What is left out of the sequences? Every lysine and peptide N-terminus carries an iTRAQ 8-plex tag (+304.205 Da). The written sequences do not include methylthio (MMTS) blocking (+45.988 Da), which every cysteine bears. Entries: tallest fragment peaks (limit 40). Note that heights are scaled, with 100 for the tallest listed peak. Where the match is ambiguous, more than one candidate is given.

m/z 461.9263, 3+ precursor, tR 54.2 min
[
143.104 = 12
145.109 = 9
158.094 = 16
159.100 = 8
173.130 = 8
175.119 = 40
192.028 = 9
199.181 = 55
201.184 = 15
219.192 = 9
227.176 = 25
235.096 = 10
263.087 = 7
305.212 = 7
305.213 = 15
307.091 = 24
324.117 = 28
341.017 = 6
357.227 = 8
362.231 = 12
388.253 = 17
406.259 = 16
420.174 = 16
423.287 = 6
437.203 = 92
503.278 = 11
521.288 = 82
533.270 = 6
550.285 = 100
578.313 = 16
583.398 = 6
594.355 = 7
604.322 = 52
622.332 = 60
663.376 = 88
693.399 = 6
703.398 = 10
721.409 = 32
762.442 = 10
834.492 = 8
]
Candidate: TDTVLILCR - confident, 99%
Formula: C52[13C]7H106N15[15N]O17S2; Calculated monoisotopic mass: 1382.7568 Da; Error: +0.2 ppm; Share of listed intensity explained: 82%; Cleavages seen: 8 of 8; From protein: Calcyclin-binding protein (CACYBP, Q9HB71); Position in protein: 147-155; Precursor neutral mass: 1382.757 Da
Assigned peaks:
158.094 → y1-NH3
175.119 → y1
199.181 → int(LI-CO)
227.176 → int(LI)
263.087 → int(LC)
305.213 → tag ion
307.091 → y2-NH3
324.117 → y2
406.259 → b1
420.174 → y3-NH3
437.203 → y3
503.278 → b2-H2O
521.288 → b2
550.285 → y4
604.322 → b3-H2O
622.332 → b3
663.376 → y5
703.398 → b4-H2O
721.409 → b4
762.442 → y6
834.492 → b5

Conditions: Material from Homo sapiens was analysed. The proteins were cleaved with trypsin. The mass spectrometer used for acquisition was TripleTOF 5600.